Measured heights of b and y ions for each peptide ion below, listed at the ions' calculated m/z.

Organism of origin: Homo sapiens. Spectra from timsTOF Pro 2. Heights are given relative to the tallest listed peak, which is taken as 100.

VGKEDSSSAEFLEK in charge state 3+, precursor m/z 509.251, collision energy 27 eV
276.155 62 y2
368.697 58 y6++
389.239 52 y3
536.308 55 y4
569.257 67 b11++
616.294 37 b6
665.350 53 y5
685.328 60 y12++
703.326 65 b7
713.838 87 y13++
736.388 59 y6
790.358 45 b8
823.420 43 y7
910.452 100 y8

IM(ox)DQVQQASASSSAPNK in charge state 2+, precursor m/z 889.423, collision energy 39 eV
429.246 88 y4
603.281 59 b5
930.435 61 b8
1047.506 100 y11
1175.536 88 b11

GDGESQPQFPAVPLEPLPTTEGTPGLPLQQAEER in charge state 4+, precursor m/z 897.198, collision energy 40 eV
433.204 66 y3
485.751 43 y8++
504.241 57 y4
619.330 67 y11++
760.358 36 y6
799.322 45 b8
946.390 32 b9
970.495 40 y8
1017.529 43 y19++
1114.480 100 b11
1138.592 40 y21++
1213.548 50 b12
1237.654 34 y11

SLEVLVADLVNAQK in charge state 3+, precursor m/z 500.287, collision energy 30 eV
346.208 90 y3
429.234 100 b4
460.251 62 y4
542.318 62 b5
559.320 81 y5
641.387 43 b6
672.404 49 y6
712.424 71 b7
787.431 48 y7
858.468 37 y8
940.535 59 b9

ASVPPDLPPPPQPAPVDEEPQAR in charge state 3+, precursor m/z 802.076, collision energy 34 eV
471.267 39 y4
520.754 89 y9++
567.277 40 b6
600.310 29 y5
604.799 33 y11++
680.361 100 b7
729.353 36 y6
765.881 35 y14++
777.414 45 b8
844.380 20 y7
862.934 31 y16++
874.467 22 b9
943.448 34 y8
1040.501 21 y9
1111.538 28 y10
1208.591 13 y11

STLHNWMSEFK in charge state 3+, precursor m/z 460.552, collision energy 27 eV
294.181 49 y2
370.180 52 b6++
423.224 49 y3
439.230 18 b4
510.256 58 y4
539.742 100 y8++
553.273 62 b5
596.284 28 y9++
641.296 86 y5
646.808 32 y10++
739.352 9 b6
827.376 46 y6
870.393 17 b7
941.419 35 y7
1078.477 26 y8

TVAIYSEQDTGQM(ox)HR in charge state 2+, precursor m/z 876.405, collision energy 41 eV
272.160 100 b3
312.178 46 y2
385.245 80 b4
459.213 61 y3
548.308 90 b5
587.272 14 y4
635.340 25 b6
644.293 66 y5
745.341 83 y6
764.383 86 b7
860.368 46 y7
892.441 37 b8
988.427 43 y8
1007.468 17 b9
1108.516 30 b10
1117.469 46 y9
1204.501 31 y10
1367.564 77 y11
1480.649 21 y12

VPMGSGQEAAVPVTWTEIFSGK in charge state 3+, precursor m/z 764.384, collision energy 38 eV
438.235 59 y4
484.248 100 y8++
551.319 38 y5
632.832 82 y11++
657.302 67 b7
680.361 44 y6
781.409 43 y7
786.345 42 b8
857.382 87 b9
928.419 64 b10
967.488 5 y8
1027.488 90 b11
1068.536 44 y9
1264.657 76 y11